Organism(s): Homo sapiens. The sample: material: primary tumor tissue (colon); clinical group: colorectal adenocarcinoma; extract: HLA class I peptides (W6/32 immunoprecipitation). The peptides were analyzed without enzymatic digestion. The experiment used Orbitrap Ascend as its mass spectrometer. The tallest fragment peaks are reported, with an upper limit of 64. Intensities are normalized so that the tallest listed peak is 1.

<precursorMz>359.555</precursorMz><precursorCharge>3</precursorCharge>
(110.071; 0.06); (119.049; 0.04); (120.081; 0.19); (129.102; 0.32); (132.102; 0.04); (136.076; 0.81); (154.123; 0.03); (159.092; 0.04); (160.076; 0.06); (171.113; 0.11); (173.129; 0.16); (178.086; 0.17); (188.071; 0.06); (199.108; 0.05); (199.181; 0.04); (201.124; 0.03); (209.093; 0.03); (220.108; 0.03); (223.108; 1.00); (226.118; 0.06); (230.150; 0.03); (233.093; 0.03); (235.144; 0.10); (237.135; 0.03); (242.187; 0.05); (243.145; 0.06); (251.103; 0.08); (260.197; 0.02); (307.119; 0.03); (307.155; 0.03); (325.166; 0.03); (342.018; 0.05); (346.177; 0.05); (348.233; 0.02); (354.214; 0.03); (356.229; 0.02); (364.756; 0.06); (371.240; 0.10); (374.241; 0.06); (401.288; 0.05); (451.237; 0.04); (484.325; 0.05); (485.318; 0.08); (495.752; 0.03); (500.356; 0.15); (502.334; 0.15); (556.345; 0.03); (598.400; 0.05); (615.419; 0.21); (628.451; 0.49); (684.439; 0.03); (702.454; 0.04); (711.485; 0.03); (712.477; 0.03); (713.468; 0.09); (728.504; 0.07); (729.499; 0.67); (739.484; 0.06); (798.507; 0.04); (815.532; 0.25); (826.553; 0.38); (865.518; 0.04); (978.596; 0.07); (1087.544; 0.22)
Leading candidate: SYPTKVRLI (very strong, 99%)
Calculated mass: 1075.6390 Da
Taxon: Homo sapiens
Precursor neutral mass: 1075.643 Da
Residues whose order the peaks leave open: S1-Y2, R7-L8
Fragment annotation:
(110.071; 0.06) "?"; (119.049; 0.04) "?"; (120.081; 0.19) "?"; (129.102; 0.32) "?"; (132.102; 0.04) "y1"; (136.076; 0.81) "immonium Y"; (154.123; 0.03) "?"; (159.092; 0.04) "?"; (160.076; 0.06) "?"; (171.113; 0.11) "int PT-CO"; (173.129; 0.16) "?"; (178.086; 0.17) "?"; (188.071; 0.06) "?"; (199.108; 0.05) "int PT"; (199.181; 0.04) "?"; (201.124; 0.03) "?"; (209.093; 0.03) "?"; (220.108; 0.03) "?"; (223.108; 1.00) "a2"; (226.118; 0.06) "?"; (230.150; 0.03) "int TK"; (233.093; 0.03) "b2-H2O"; (235.144; 0.10) "?"; (237.135; 0.03) "?"; (242.187; 0.05) "?"; (243.145; 0.06) "?"; (251.103; 0.08) "b2"; (260.197; 0.02) "?"; (307.119; 0.03) "?"; (307.155; 0.03) "?"; (325.166; 0.03) "?"; (342.018; 0.05) "?"; (346.177; 0.05) "?"; (348.233; 0.02) "?"; (354.214; 0.03) "?"; (356.229; 0.02) "?"; (364.756; 0.06) "?"; (371.240; 0.10) "?"; (374.241; 0.06) "?"; (401.288; 0.05) "y3"; (451.237; 0.04) "?"; (484.325; 0.05) "?"; (485.318; 0.08) "int TKVR"; (495.752; 0.03) "?"; (500.356; 0.15) "y4"; (502.334; 0.15) "?"; (556.345; 0.03) "?"; (598.400; 0.05) "?"; (615.419; 0.21) "?"; (628.451; 0.49) "y5"; (684.439; 0.03) "?"; (702.454; 0.04) "?"; (711.485; 0.03) "y6-H2O"; (712.477; 0.03) "y6-NH3"; (713.468; 0.09) "?"; (728.504; 0.07) "?"; (729.499; 0.67) "y6"; (739.484; 0.06) "?"; (798.507; 0.04) "?"; (815.532; 0.25) "?"; (826.553; 0.38) "y7"; (865.518; 0.04) "?"; (978.596; 0.07) "?"; (1087.544; 0.22) "?"